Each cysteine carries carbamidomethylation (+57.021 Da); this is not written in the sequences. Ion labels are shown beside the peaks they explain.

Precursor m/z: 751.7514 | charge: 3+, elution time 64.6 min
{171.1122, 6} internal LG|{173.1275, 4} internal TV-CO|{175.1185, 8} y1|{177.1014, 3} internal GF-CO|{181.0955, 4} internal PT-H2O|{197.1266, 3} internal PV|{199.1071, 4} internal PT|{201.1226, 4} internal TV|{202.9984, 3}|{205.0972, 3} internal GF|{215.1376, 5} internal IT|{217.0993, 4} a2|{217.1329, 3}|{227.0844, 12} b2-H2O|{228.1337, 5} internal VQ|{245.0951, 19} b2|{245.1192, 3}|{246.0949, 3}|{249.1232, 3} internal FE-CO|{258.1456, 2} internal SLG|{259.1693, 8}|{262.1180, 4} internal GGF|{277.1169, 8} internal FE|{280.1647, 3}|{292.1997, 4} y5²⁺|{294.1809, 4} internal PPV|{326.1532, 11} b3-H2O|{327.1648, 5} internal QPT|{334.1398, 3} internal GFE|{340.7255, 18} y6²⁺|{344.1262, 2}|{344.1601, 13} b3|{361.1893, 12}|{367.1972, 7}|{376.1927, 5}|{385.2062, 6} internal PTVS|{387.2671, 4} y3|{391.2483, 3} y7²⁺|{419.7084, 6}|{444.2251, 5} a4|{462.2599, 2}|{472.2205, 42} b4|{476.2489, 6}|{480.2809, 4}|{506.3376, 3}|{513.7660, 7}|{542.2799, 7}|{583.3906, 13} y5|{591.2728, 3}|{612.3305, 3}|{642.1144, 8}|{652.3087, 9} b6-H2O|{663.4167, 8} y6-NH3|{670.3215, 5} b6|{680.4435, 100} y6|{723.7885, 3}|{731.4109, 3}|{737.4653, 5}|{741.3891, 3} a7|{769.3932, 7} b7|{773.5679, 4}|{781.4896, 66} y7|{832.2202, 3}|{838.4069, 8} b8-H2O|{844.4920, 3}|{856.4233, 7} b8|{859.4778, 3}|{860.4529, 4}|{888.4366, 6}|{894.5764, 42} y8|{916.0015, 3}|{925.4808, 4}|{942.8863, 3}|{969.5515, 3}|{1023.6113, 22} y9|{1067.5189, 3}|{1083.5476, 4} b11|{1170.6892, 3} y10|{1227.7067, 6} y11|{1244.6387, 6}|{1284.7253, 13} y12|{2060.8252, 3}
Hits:
  (+26)-MSVQPTVSLGGFEITPPVVLR | fairly high, 85%
Error: +3.8 ppm
Explained intensity: 77%
Bond coverage: 16 of 20
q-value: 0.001

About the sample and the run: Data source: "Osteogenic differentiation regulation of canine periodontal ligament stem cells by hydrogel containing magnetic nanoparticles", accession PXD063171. Species: Canis lupus lupus. Conditions of this sample: material: periodontal ligament stem cells. Digested with trypsin. Data were collected on Q Exactive.